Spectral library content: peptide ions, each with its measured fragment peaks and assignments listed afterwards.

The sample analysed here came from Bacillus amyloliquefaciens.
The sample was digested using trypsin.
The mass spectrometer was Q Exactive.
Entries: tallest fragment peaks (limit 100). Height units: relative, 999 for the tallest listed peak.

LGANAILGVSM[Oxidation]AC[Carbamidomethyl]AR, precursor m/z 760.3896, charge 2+
101.193[38]  110.071[48]  120.081[360]  129.102[57]  136.076[89]  146.731[45]  147.112[45]  157.097[154]
158.092[43](y1-NH3)  169.097[138]  171.113[84](b2)  175.119[205](y1)  183.113[46]  186.086[75]  197.128[53]  202.090[44]
207.113[59]  226.119[59]  228.133[42]  233.130[45]  235.107[43]  242.152[46](b3)  243.109[58](int. GAN)  244.129[88]
256.129[54]  257.124[150](int. ANA)  263.101[59]  263.140[44]  282.178[76]  299.172[89](int. NAI)  311.171[142]  311.963[39]
314.145[237](int. GANA)  339.166[153](b4-NH3)  345.193[38]  350.133[57]  356.194[78](b4)  368.126[59]  382.209[440]  399.231[52]
407.156[64]  409.209[41]  410.203[216](b5-NH3)  427.230[324](b5)  431.231[74]  477.224[65](y4)  488.212[45]  495.292[338]
512.317[86](a6)  523.289[138](b6-NH3)  540.312[75](b6)  576.823[194]  630.332[54]  647.288[242](y6-CH4SO)  666.355[69]  706.351[47]
711.289[238](y6)  723.376[523]  746.360[162](y7-CH4SO)  800.461[59]  803.381[664](y8-CH4SO)  810.361[56](y7)  867.381[548](y8)  886.439[342]
916.467[999](y9-CH4SO)  926.423[47]  943.464[646]  965.451[44]  980.464[691](y9)  1014.502[533]  1029.571[281]  1055.591[56]
1093.549[288](y10)  1100.583[137](y11-CH4SO)  1129.526[454]  1152.620[158]  1276.573[60]  1420.646[44]  1421.624[46]
P(correct): 99%

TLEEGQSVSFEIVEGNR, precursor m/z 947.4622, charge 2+
101.071[46](immonium Q)  102.055[12](immonium E)  112.087[11](immonium R-NH3)  120.081[16](immonium F)  169.060[17]  169.133[11]  175.119[67](y1)  185.092[11]
186.087[61](int. GQ)  187.144[557](a2)  197.128[28](b2-H2O)  204.097[15]  213.085[11]  215.139[360](b2)  230.114[16]  231.096[13](int. EE-CO)
233.131[13]  241.081[65](int. EE-H2O)  243.133[49](int. LE)  255.109[13](int. GQS-H2O)  259.092[131](int. EE)  261.125[16]  268.165[11]  272.135[14](y2-NH3)
273.120[14](int. GQS)  297.120[61](int. EGQ-H2O)  298.103[13](int. EEG-H2O)  315.130[95](int. EGQ)  316.114[35](int. EEG)  326.172[41](b3-H2O)  332.161[14]  333.139[11]
344.181[186](b3)  346.183[283](y3)  354.174[12]  364.151[11](int. SFE)  365.221[10]  366.142[14]  372.177[31](int. LEE)  384.149[27]
402.163[15](int. EGQS)  426.159[51]  444.172[29](int. EEGQ)  445.230[14](a4)  455.217[41](b4-H2O)  458.198[17](y4-NH3)  473.225[77](b4)  475.226[231](y4)
495.180[29]  512.234[34](b5-H2O)  513.194[35]  527.209[10]  529.260[12]  530.246[12](b5)  547.270[47]  557.261[29]
567.243[12]  574.294[280](y5)  622.283[12]  640.289[34](b6-H2O)  658.303[35](b6)  660.384[49]  673.835[13](y12-H2O(2+))  680.320[10]
687.379[197](y6)  709.321[22]  727.318[32]  745.328[46]  799.390[11](y7-NH3)  808.375[10]  816.420[218](y7)  963.489[243](y8)
1032.497[40]  1033.497[44](y9-NH3)  1050.522[999](y9)  1149.589[335](y10)  1218.590[36]  1236.621[644](y11)  1347.637[42]  1364.676[136](y12)
1403.676[10]  1404.670[55](y13-NH3)  1421.701[389](y13)  1455.685[14]  1520.690[10]  1532.721[28](y14-H2O)  1534.697[16]  1550.740[189](y14)
1552.703[11]  1661.747[29]  1679.784[100](y15)
P(correct): 99%